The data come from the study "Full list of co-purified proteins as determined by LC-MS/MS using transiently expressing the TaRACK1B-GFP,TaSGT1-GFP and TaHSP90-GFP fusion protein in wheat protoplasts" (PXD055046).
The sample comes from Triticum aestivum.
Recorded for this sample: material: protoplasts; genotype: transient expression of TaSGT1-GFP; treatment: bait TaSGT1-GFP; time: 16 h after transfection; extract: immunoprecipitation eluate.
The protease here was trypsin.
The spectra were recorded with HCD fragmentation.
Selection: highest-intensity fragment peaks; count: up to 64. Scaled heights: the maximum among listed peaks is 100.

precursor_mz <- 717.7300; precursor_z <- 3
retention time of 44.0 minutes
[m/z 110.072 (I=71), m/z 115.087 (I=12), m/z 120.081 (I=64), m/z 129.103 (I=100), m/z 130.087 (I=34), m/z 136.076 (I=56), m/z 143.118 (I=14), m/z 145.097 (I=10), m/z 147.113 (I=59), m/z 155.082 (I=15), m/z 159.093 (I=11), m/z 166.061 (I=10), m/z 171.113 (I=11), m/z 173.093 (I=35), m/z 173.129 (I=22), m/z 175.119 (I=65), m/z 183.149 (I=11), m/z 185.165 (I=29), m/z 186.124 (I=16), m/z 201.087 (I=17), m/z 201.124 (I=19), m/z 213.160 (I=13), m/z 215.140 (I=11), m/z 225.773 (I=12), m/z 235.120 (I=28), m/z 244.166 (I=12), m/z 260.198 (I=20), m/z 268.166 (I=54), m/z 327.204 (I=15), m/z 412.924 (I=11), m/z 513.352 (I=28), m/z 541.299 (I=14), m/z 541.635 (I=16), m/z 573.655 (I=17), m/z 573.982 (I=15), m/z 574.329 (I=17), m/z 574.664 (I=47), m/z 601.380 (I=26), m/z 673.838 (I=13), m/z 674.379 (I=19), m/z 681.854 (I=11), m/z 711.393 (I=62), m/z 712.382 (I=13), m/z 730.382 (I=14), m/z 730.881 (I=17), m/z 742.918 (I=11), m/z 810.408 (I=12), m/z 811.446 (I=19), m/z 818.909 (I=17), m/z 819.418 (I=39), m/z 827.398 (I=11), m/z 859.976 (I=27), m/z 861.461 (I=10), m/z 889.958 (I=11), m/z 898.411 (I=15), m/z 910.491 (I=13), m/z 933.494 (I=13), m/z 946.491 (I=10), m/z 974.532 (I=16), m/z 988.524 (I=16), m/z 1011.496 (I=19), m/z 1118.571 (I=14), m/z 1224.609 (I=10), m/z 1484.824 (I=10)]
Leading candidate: ATIFPHNVGLGATRDPMLIK
P(correct): 90%
Modified residues: none
Precursor error: +0.5 ppm
Share of listed intensity explained: 40%
Cleavages seen: 8 of 19
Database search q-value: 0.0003
Matched peaks: 110.072 imm(H) | 120.081 imm(F) | 129.103 y1-H2O+ | 130.087 y1-NH3+ | 145.097 a2+ | 147.113 y1+ | 155.082 b2-H2O+ | 173.093 b2+ | 260.198 y2+ | 268.166 b3-H2O+ | 327.204 internal VGLG | 601.380 y5+ | 742.918 y14++ | 811.446 y15++ | 859.976 y16++ | 889.958 b17++ | 946.491 b18++ | 1484.824 y14+